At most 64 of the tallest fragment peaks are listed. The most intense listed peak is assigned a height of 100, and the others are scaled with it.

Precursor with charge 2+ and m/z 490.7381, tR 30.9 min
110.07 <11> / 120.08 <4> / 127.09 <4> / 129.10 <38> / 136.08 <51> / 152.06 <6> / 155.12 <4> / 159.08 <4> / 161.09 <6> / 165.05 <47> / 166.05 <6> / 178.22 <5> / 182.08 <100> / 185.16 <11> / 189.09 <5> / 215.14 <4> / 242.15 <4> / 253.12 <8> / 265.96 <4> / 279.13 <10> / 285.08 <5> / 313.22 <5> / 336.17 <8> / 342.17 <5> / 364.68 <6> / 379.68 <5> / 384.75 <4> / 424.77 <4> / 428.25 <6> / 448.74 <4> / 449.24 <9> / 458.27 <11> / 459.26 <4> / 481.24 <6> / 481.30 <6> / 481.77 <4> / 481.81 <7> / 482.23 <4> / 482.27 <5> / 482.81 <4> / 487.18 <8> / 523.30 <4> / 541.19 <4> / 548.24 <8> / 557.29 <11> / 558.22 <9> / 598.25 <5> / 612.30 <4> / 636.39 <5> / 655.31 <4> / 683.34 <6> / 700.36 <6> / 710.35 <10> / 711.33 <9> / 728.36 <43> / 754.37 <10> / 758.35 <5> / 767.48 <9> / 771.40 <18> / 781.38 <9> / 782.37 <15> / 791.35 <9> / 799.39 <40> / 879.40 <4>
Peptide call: KIADENGAY (99%)
PTMs: none | Chemical formula: C42H65N11O16 | Mass error: +0.6 ppm | Intensity explained: 50% | Bonds covered: 6 of 8 | Protein's organism: Homo sapiens | Residues the ladder does not order: K1-A3
Labelled peaks: 182.08 y1; 253.12 y2; 313.22 b3; 428.25 b4; 557.29 b5; 336.17 b6++; 728.36 b7; 364.68 b7++; 799.39 b8; 710.35 b7-H2O; 711.33 b7-NH3; 781.38 b8-H2O; 782.37 b8-NH3; 700.36 a7; 771.40 a8; 482.23 precursor-NH3++; 136.08 imm Y

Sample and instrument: Sample source (organism): Homo sapiens. The sample: extract: HLA-I bound peptides (immunoprecipitation). Note that the peptides were measured with no protease digestion. MS/MS on Orbitrap Fusion Lumos, fragmentation by HCD.